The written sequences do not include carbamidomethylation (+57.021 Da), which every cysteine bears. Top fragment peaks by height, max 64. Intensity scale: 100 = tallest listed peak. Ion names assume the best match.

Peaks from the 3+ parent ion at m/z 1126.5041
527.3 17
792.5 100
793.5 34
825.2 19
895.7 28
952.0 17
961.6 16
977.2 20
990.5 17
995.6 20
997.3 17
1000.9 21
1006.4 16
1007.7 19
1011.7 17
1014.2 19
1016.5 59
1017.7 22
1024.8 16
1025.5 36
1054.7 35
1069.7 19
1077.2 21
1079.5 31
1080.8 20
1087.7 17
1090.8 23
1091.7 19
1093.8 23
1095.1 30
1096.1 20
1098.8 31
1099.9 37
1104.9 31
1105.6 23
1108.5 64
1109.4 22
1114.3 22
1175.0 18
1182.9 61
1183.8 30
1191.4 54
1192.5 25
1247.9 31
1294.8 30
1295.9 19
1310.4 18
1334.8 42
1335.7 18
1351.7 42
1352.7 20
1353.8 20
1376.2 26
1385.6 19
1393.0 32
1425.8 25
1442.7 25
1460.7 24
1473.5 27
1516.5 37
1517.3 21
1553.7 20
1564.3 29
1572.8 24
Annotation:
* 1079.5 = y11
* 1294.8 = y14 +GGT
* 1351.7 = y15 +G
* 895.7 = y19²⁺
* 1393.0 = y27²⁺
* 1473.5 = y28²⁺ +C
* 1011.7 = y29³⁺ +S
* 1054.7 = y30³⁺ +E
* 1014.2 = b17²⁺
* 1099.9 = b20²⁺ +GGG
* 1516.5 = b29²⁺
* 1295.9 = y14 isotope
Best hit: ESESCDCLQGFQM[+15.9949]THSLGGGTGSGM[+15.9949]GTLLISK (90%)
PTMs: oxidation on M13 and oxidation on M25; Calculated mass: 3376.4680 Da; Error: +6.7 ppm; Matched intensity: 20%; Taxon: Magallana gigas; Neutral mass: 3376.490 Da; Residues whose order the peaks leave open: E1-S2, D6-M13, T14-L17, G22-L29, I30-K32

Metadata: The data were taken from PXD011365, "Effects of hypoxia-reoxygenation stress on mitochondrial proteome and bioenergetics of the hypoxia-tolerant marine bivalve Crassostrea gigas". Organism(s): Magallana gigas. Recorded for this sample: material: gill mitochondria; extract: phosphoprotein-enriched mitochondrial proteins. The digesting enzyme was trypsin. Fragment m/z values are accurate only to about 0.5.